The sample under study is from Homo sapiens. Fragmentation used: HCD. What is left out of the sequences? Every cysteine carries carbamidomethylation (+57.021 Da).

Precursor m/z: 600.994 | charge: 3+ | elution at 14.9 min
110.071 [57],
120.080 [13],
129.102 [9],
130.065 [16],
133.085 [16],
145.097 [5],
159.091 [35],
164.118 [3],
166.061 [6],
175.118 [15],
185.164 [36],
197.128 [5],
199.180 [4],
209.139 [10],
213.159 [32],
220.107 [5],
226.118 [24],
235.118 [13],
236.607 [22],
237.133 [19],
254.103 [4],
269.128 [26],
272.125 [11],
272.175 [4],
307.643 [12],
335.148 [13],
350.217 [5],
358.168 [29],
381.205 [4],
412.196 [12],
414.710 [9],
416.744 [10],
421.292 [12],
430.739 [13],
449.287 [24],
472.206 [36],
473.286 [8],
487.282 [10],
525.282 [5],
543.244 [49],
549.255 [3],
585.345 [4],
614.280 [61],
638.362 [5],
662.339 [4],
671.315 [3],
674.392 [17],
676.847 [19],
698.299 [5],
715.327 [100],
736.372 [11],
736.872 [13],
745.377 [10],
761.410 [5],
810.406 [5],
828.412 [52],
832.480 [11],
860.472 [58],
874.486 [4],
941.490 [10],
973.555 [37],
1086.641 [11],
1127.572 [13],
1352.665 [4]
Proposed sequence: VLVHPQWLLTAAHCR
Match confidence: 0.99
Modified residues: only the fixed ones | Calculated mass: 1799.9617 Da | Explained intensity: 86% | Protein: Kallikrein-5 (KLK5, Q9Y337) | Protein positions: 96-110 | Protein's organism: Homo sapiens | Observed mass: 1799.960 Da | Order not fixed by the main ion series: V1-L2, P5-Q6
Labelled peaks: 110.07 [immonium H]; 159.09 [immonium W]; 175.12 [y1]; 185.16 [a2]; 209.14 [internal-VH-CO]; 213.16 [b2]; 226.12 [internal-PQ]; 235.12 [internal-HP]; 236.61 [y3++]; 237.13 [internal-VH]; 272.13 [y4++]; 307.64 [y5++]; 335.15 [y2]; 350.22 [internal-LVH]; 358.17 [y6++]; 412.20 [internal-PQW]; 414.71 [y7++]; 421.29 [a4]; 430.74 [b7++]; 449.29 [b4]; 472.21 [y3]; 487.28 [b8++]; 525.28 [internal-PQWL]; 543.24 [y4]; 549.26 [internal-HPQW]; 585.35 [b10-H2O++]; 614.28 [y5]; 638.36 [internal-PQWLL]; 674.39 [b6]; 676.85 [y11++]; 698.30 [y6-NH3]; 715.33 [y6]; 736.37 [y12-H2O++]; 736.87 [y12-H2O++ 13C]; 745.38 [y12++]; 810.41 [y7-H2O]; 828.41 [y7]; 832.48 [a7]; 860.47 [b7]; 941.49 [y8]; 973.56 [b8]; 1086.64 [b9]; 1127.57 [y9]